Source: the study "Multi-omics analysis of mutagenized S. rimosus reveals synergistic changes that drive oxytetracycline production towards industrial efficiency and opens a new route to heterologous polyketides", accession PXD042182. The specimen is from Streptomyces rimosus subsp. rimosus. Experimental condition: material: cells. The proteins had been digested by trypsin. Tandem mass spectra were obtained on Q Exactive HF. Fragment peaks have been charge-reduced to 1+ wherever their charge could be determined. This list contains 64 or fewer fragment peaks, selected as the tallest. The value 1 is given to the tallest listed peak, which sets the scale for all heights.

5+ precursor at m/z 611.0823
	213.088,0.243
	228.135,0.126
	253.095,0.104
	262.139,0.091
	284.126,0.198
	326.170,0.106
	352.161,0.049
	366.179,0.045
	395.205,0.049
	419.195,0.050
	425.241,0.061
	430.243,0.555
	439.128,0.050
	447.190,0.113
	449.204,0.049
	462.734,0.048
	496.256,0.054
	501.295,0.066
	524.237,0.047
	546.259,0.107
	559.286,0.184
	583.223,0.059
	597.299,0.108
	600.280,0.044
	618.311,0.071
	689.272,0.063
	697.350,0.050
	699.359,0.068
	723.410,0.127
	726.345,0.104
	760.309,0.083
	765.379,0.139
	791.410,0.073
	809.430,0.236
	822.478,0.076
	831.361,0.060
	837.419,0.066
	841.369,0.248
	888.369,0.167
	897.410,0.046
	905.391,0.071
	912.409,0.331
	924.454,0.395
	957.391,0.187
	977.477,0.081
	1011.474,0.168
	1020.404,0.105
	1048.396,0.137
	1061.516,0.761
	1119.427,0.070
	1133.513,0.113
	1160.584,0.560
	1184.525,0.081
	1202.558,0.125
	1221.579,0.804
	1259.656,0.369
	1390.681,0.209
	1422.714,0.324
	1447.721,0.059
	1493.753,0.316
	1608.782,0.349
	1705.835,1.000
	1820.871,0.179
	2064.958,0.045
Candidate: NIC[Carbamidomethyl]DYLHAAGC[Carbamidomethyl]APDAYVVHDLHEPSAR
Certainty: 99%
Elemental formula: C131H195N39O42S2
Theoretical neutral mass: 3050.3763 Da
Precursor error: -0.4 ppm
Intensity explained: 57%
Backbone bonds with an ion: 13 of 26
Organism: Streptomyces rimosus
Precursor neutral mass: 3050.375 Da
Peak assignments: 213.088 = PD internal, 228.135 = b2, 253.095 = HD internal, 284.126 = APD internal, 352.161 = VHD internal, 366.179 = HDL internal, 430.243 = y4, 439.128 = C[Carbamidomethyl]DY internal, 447.190 = PDAY internal, 449.204 = DAYV internal, 462.734 = y8^2, 546.259 = PDAYV internal, 559.286 = y5, 809.430 = y7, 888.369 = b16-NH3^2, 924.454 = y8, 1061.516 = y9, 1160.584 = y10, 1259.656 = y11, 1422.714 = y12, 1493.753 = y13, 1608.782 = y14, 1705.835 = y15, 2064.958 = y19